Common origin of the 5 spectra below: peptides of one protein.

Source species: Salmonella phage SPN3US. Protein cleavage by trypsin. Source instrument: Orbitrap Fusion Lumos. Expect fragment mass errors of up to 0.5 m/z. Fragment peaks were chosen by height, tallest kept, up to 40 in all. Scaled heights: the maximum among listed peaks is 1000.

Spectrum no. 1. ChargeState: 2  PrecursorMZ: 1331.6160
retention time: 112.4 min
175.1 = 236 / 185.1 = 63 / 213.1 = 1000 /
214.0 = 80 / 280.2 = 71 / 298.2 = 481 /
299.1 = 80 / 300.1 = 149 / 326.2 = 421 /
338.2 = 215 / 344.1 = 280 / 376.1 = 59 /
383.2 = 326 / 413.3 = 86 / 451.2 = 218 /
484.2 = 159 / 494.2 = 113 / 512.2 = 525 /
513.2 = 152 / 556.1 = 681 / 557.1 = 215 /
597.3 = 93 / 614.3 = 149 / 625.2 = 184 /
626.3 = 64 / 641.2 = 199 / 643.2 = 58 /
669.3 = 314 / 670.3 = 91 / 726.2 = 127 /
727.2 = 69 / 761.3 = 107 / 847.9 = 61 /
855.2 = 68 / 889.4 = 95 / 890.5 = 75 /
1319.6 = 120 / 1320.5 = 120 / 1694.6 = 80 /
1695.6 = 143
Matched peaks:
b2: 213.1
b5: 556.1
b3-H2O: 326.2
b6: 669.3
b3: 344.1
y1: 175.1
y3: 451.2
b5 isotope: 557.1
y2: 338.2
a6: 641.2
y4: 614.3
b7: 726.2
y10 isotope: 1320.5
y10: 1319.6
y5: 761.3
y6: 889.4
y4-NH3: 597.3
b6 isotope: 670.3
a4: 413.3
y13: 1694.6
b7 isotope: 727.2
b8: 855.2
a2: 185.1
y13++: 847.9
Call: (pyro)-QTMPDIGELPDYGPFEQFYLYR (prob. 0.99)

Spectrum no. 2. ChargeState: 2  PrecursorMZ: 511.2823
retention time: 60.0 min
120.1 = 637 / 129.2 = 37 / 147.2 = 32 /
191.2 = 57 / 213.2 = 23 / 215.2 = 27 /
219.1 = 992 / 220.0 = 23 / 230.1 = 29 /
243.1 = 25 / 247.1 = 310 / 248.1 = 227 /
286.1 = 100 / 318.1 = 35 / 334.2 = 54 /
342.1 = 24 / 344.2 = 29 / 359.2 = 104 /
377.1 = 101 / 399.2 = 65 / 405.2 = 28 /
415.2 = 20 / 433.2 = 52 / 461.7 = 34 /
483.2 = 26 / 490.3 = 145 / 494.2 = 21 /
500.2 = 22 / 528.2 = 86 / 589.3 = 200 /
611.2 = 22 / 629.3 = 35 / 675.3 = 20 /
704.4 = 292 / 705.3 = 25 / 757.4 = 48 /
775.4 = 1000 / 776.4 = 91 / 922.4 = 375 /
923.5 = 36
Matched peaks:
y7: 775.4
a2: 219.1
imm. F: 120.1
y8: 922.4
b2: 247.1
y6: 704.4
y2: 248.1
y5: 589.3
y4: 490.3
y3-H2O: 359.2
y3: 377.1
y5-H2O++: 286.1
y7 isotope: 776.4
b4: 433.2
y8 isotope: 923.5
b3: 318.1
y8++: 461.7
y1: 147.2
y2-H2O: 230.1
a4: 405.2
y6 isotope: 705.3
b4-H2O: 415.2
Call: VFADVLETK (prob. 0.99)

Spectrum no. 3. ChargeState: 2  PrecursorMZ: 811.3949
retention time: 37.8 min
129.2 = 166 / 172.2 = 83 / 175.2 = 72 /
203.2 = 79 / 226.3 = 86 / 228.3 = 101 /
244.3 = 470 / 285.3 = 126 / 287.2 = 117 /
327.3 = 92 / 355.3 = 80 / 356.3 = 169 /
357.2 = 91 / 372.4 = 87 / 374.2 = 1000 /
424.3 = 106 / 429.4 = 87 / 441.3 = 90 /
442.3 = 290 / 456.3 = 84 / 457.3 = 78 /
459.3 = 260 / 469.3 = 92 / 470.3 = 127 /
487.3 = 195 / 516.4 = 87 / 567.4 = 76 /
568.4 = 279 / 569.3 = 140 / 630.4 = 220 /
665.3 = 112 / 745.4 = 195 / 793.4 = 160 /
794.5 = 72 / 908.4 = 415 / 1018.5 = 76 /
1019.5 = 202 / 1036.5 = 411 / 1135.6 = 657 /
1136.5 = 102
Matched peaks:
b4: 374.2
y10: 1135.6
y2: 244.3
y8: 908.4
y9: 1036.5
b6-H2O or y10++: 568.4
a5: 459.3
y6: 630.4
y9-NH3: 1019.5
y7: 745.4
b5: 487.3
b4-H2O: 356.3
y1-H2O: 129.2
b5-NH3: 470.3
y10 isotope: 1136.5
b5-H2O: 469.3
y5: 516.4
y4: 429.4
y3: 372.4
y2-H2O: 226.3
y3-NH3: 355.3
b2: 203.2
y9-H2O: 1018.5
a2: 175.2
Call: DSNGIVQYDNSGKPK (prob. 0.99)

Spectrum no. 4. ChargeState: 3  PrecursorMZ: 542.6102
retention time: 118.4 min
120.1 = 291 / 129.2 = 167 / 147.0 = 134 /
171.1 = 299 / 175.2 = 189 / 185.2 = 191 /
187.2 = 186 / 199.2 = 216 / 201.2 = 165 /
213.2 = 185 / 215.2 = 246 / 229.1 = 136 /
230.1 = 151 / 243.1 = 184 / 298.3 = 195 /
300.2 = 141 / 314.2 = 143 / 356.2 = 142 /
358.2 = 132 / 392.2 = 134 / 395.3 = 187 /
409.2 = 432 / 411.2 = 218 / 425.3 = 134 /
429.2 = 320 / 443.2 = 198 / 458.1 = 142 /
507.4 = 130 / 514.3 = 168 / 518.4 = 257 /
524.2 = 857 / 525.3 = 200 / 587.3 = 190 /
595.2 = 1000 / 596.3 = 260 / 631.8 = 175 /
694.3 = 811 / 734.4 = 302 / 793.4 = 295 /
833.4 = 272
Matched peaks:
y5: 595.2
y4: 524.2
y6: 694.3
y3: 409.2
b6: 734.4
y7: 793.4
imm. F: 120.1
b7: 833.4
y5 isotope: 596.3
y4 isotope: 525.3
y5++: 298.3
b5-H2O: 587.3
y1: 175.2
b2: 230.1
b4: 458.1
y3-NH3: 392.2
b9-H2O++: 507.4
Call: TQLDFEVVVADAYR (prob. 0.99)

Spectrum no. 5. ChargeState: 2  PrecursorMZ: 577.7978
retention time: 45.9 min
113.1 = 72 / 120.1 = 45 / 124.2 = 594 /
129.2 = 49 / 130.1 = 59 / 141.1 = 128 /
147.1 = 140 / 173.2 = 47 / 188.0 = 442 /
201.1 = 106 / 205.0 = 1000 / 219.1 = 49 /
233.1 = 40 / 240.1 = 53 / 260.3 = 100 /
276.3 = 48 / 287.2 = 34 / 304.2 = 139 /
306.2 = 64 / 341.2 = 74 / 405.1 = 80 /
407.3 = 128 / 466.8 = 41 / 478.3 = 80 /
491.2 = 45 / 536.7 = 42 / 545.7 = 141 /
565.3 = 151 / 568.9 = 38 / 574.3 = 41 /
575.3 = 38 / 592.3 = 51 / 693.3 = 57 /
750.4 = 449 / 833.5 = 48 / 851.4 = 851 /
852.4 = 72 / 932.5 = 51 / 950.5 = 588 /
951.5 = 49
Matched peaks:
b2: 205.0
y8: 851.4
y9: 950.5
y7: 750.4
y5: 565.3
y1: 147.1
b3: 304.2
y3: 407.3
y2: 260.3
y4: 478.3
b4: 405.1
y8 isotope: 852.4
y1-NH3: 130.1
y6: 693.3
y9-H2O: 932.5
y1-H2O: 129.2
y9 isotope: 951.5
y8-H2O: 833.5
imm. F: 120.1
precursor-H2O++: 568.9
Call: GM(ox)VTGQSAFIK (prob. 0.99)

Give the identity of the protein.
Putative tail sheath protein (SPN3US_0256, G5DEZ9).

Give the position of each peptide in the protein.
VFADVLETK (109-117), DSNGIVQYDNSGKPK (124-138), TQLDFEVVVADAYR (269-282), QTMPDIGELPDYGPFEQFYLYR (283-304), GMVTGQSAFIK (478-488).

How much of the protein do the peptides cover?
Residues covered: 71; residues in the protein: 681; coverage: 10%.